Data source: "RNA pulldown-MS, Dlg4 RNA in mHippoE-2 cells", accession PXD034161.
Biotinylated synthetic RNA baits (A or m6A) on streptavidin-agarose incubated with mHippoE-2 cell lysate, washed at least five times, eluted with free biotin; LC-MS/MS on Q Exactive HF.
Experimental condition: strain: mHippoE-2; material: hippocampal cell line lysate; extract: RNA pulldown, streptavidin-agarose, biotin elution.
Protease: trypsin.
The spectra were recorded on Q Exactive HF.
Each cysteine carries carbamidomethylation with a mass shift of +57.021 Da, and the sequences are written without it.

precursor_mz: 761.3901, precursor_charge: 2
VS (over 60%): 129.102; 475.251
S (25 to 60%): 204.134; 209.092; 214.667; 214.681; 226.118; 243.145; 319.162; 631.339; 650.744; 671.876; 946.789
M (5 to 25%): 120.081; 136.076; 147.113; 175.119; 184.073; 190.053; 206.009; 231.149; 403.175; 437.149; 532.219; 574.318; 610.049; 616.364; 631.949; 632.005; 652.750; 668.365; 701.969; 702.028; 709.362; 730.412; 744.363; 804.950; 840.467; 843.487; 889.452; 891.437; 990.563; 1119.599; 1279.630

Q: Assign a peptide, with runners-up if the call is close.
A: NKCEFLVGVGVDGK - 99%

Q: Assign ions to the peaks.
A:
120.081: immonium F
129.102: y1-H2O
147.113: y1
204.134: y2
226.118: b2-NH3
243.145: b2
319.162: y3
403.175: b3
437.149: CEF internal
475.251: y5
532.219: b4
574.318: y6
631.339: y7
730.412: y8
843.487: y9
891.437: b7
990.563: y10
1119.599: y11
1279.630: y12